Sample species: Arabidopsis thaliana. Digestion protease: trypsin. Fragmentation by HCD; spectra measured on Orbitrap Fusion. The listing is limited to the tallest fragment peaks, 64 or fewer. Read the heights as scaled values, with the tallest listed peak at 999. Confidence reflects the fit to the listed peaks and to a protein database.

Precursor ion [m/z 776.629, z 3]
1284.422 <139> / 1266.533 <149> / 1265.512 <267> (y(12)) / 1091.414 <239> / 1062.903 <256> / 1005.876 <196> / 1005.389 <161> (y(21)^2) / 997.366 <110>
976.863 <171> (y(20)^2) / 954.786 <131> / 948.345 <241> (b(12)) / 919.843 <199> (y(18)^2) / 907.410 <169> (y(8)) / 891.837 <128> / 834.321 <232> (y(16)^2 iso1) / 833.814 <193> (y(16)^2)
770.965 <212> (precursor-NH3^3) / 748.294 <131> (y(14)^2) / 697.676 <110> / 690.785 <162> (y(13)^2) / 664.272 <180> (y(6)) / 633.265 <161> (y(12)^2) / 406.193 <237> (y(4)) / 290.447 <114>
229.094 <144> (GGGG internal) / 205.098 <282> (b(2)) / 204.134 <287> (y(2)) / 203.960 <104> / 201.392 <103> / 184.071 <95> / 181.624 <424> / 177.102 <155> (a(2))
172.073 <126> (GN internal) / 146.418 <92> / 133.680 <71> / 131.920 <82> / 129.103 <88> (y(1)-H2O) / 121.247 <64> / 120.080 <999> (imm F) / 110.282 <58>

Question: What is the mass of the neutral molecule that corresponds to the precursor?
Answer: 2326.865 Da, obtained as 3 × (m/z − 1.00728).

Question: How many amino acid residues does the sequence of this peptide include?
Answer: 25 residues in total.

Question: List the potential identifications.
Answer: FGGGGGGGDGNDDGGEDDKEESDGK (0.99)

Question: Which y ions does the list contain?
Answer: y2, y4, y6, y8, y12, y13, y14, y16, y18, y20 and y21.

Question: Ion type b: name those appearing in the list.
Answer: b2 and b12.